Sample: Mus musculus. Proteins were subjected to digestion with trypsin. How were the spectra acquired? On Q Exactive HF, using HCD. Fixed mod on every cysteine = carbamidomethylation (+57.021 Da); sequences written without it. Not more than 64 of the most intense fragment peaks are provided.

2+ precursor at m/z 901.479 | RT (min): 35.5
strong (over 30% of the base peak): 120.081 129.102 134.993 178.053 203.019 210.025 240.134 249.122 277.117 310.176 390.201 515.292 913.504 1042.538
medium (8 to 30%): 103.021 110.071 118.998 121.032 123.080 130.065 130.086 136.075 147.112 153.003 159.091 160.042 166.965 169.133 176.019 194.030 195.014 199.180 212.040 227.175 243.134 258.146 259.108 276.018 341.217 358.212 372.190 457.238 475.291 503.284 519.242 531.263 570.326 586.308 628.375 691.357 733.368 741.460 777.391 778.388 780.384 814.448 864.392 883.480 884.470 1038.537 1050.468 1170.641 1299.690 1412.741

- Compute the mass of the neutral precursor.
  Result 1800.943 Da; calc: (m/z − 1.00728) × 2.

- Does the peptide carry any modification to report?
  The answer is no.

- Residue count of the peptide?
  Residue count: 14.

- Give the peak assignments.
  147.112 [y1 +K], 310.176 [y2 +Y], 457.238 [y3 +F], 570.326 [y4 +L], 814.448 [y6 +PF], 1042.538 [y8 +PM], 1170.641 [y9 +K], 1299.690 [y10 +E], 277.117 [b2 +EF], 390.201 [b3 +L], 503.284 [b4 +I], 129.102 [y1-H2O], 130.086 [y1-NH3], 259.108 [b2-H2O], 372.190 [b3-H2O], 249.122 [a2], 475.291 [a4], 358.212 [internal PFL], 733.368 [internal PMPFLF], 120.081 [immonium F], 136.075 [immonium Y]

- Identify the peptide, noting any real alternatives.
  EFLIEKPMPFLFYK
Assignment confidence: strong
Alternative assignments: nothing close

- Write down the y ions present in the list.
  y1, y2, y3, y4, y6, y8, y9 and y10.

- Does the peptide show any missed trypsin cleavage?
  No missed sites.